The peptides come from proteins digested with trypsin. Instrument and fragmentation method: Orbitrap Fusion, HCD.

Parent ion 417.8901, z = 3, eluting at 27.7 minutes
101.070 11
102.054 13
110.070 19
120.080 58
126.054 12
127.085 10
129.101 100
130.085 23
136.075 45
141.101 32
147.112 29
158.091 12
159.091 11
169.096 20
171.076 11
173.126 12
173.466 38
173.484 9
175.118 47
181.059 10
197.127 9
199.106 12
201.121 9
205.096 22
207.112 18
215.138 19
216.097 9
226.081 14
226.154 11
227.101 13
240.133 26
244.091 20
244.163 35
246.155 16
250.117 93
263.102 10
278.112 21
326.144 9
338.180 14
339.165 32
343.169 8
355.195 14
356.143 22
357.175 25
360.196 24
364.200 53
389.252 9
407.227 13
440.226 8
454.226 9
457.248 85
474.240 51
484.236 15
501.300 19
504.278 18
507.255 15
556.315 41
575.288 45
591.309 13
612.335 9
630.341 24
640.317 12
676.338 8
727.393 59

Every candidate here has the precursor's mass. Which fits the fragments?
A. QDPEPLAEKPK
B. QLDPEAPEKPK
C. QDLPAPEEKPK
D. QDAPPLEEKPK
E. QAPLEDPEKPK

QDLPAPEEKPK (C).

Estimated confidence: 99%
Interpreted peaks: y1 +K at 147.112, y2 +P at 244.163, y4 +EK at 501.300, y5 +E at 630.341, y6 +P at 727.393, y6++ at 364.200, b2 +QD at 244.091, b3 +L at 357.175, b4 +P at 454.226, y1-H2O at 129.101, y1-NH3 at 130.085, y2-H2O at 226.154, y5-H2O at 612.335, y6-H2O++ at 355.195, b2-H2O at 226.081, b3-H2O at 339.165, b5-H2O at 507.255, a1 at 101.070, a2 at 216.097, internal PEE at 356.143, internal PEEK at 484.236, imm E at 102.054
Probable second peptide in the scan: KIFDATTNNAR (3+, m/z 417.55): y1 at 175.118, y2 at 246.155, y3 at 360.196, b3 at 389.252, y4 at 474.240, b4 at 504.278, y5 at 575.288